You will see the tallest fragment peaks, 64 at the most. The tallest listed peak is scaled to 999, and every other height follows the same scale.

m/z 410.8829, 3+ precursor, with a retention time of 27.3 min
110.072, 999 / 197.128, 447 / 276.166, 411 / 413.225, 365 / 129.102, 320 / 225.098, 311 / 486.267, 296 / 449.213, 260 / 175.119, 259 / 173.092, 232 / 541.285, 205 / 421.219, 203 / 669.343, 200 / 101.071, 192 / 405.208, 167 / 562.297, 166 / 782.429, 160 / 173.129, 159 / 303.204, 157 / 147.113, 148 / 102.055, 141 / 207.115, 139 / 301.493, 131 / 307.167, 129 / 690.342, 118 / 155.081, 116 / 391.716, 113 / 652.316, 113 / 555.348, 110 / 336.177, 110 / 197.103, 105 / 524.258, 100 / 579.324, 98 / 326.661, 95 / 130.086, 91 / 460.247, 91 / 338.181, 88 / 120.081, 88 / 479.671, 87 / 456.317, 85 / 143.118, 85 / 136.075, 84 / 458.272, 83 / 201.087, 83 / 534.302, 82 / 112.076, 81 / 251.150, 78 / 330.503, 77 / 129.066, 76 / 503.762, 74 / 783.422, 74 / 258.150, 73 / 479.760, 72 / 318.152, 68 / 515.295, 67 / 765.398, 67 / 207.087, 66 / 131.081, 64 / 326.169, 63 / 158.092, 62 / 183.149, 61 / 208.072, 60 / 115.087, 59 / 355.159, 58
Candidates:
* [Gln->pyro-Glu]-QLSHLQQHTR (firm)
Monoisotopic mass: 1229.6265 Da
Backbone bonds with an ion: 8 of 9
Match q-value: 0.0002
Precursor neutral mass: 1229.627 Da
Explained peaks: 175.119 -> y1 | 276.166 -> y2 | 413.225 -> y3 | 207.115 -> y3++ | 541.285 -> y4 | 669.343 -> y5 | 782.429 -> y6 | 391.716 -> y6++ | 460.247 -> y7++ | 307.167 -> y7+++ | 503.762 -> y8++ | 336.177 -> y8+++ | 449.213 -> b4 | 562.297 -> b5 | 158.092 -> y1-NH3 | 524.258 -> y4-NH3 | 652.316 -> y5-NH3 | 326.169 -> y5-H2O++ | 326.661 -> y5-NH3++ | 765.398 -> y6-NH3 | 197.128 -> a2 | 421.219 -> a4 | 534.302 -> a5 | 405.208 -> precursor-NH3+++ | 197.103 -> internal-SH-CO | 207.087 -> internal-SH-H2O | 225.098 -> internal-SH | 251.150 -> internal-HL | 338.181 -> internal-LSH | 101.071 -> immonium Q | 110.072 -> immonium H

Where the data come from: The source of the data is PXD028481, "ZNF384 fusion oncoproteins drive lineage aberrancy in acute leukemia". Taxonomy: Homo sapiens. Recorded for this sample: extract: RIME chromatin immunoprecipitation. Protein digestion was performed with trypsin. Instrument: Q Exactive; fragmentation: HCD.